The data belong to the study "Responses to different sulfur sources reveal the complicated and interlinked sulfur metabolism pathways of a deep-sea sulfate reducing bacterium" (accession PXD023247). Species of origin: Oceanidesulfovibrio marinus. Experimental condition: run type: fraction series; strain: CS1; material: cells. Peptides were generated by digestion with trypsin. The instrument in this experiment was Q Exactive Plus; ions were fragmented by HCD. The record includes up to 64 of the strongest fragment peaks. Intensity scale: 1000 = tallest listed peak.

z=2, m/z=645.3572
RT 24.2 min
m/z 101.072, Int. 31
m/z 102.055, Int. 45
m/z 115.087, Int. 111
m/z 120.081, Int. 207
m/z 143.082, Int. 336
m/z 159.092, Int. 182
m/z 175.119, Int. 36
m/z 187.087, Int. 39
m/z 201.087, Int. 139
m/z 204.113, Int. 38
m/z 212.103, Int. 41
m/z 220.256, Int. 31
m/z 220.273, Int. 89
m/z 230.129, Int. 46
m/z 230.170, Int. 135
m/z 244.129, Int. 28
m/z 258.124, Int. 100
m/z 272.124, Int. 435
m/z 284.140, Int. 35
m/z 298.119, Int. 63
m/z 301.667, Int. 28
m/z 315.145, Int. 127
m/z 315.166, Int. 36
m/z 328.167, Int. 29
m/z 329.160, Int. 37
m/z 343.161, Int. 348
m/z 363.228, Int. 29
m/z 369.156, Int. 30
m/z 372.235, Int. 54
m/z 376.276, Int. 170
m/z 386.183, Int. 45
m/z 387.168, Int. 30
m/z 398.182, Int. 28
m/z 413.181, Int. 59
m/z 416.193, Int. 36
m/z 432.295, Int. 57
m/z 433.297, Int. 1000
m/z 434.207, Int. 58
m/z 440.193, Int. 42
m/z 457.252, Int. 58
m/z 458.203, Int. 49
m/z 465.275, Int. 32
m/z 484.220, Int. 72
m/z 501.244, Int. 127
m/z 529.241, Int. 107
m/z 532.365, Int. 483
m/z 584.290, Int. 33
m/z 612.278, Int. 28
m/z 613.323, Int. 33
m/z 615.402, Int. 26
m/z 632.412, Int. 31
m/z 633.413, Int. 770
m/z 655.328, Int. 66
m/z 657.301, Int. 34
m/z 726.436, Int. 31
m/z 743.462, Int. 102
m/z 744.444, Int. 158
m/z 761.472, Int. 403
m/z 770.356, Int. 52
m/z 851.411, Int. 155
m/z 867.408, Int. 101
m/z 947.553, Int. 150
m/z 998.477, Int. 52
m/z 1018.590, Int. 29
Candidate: AAEAWQTVGK[+229.1629]
Est. probability: 0.99
Theoretical neutral mass: 1288.6978 Da
Precursor mass error: +1.6 ppm
Matched intensity: 79%
Protein: Ancillary SecYEG translocon subunit (DQK91_13370, A0A6P1ZG37)
Precursor neutral mass: 1288.700 Da
Residues whose order the peaks leave open: none
Marked peaks: 376.276 is y1 | 433.297 is y2 | 532.365 is y3 | 633.413 is y4 | 761.472 is y5 | 947.553 is y6 | 1018.590 is y7 | 143.082 is b2 | 272.124 is b3 | 343.161 is b4 | 529.241 is b5 | 657.301 is b6 | 615.402 is y4-H2O | 743.462 is y5-H2O | 744.444 is y5-NH3 | 372.235 is y5-H2O 2+ | 465.275 is y6-H2O 2+ | 115.087 is a2 | 244.129 is a3 | 315.166 is a4 | 501.244 is a5 | 201.087 is int. AE | 230.129 is int. AW-CO | 258.124 is int. AW | 315.145 is int. WQ | 369.156 is int. EAW-H2O | 386.183 is int. AWQ | 387.168 is int. EAW | 398.182 is int. WQT-H2O | 416.193 is int. WQT | 458.203 is int. AEAW | 101.072 is imm. Q | 102.055 is imm. E | 159.092 is imm. W | 230.170 is cleaved tag